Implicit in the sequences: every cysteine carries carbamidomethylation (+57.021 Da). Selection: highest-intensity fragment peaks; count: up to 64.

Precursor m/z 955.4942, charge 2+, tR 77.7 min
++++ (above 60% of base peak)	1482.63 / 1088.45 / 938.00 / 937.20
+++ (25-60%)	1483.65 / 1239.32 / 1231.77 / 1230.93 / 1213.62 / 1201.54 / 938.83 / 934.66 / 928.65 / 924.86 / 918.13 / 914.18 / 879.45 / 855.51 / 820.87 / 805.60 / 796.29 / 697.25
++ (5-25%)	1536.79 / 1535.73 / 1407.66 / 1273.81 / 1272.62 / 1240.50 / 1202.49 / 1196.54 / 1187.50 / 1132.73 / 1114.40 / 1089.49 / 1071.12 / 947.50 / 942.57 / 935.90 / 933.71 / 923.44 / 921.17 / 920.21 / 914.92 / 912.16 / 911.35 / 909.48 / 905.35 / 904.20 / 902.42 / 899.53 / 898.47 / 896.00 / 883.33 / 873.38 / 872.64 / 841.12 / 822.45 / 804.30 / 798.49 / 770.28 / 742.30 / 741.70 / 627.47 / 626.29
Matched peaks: 626.29 is y6, 697.25 is y7, 796.29 is y8, 1088.45 is y10, 1201.54 is y11, 1272.62 is y12, 1482.63 is y14, 798.49 is y15(2+), 822.45 is b8, 1213.62 is b11, 1535.73 is b14, 918.13 is b17(2+), 1196.54 is b11-NH3, 1089.49 is y10 13C, 1202.49 is y11 13C, 1483.65 is y14 13C, 1536.79 is b14 13C
Sequence: INSLPLAIEYVANHPMAG, near certain, 99%
Mass error: -1.5 ppm
Cleavages seen: 10 of 17
Observed mass: 1908.974 Da
Order not shown by the fragments: I1-S3, P5-L6, E9-Y10, N13-H14, P15-A17

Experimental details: Cleavage enzyme: trypsin. Frag. method: CID. Fragments were measured at unit resolution, so match them within 0.5 m/z.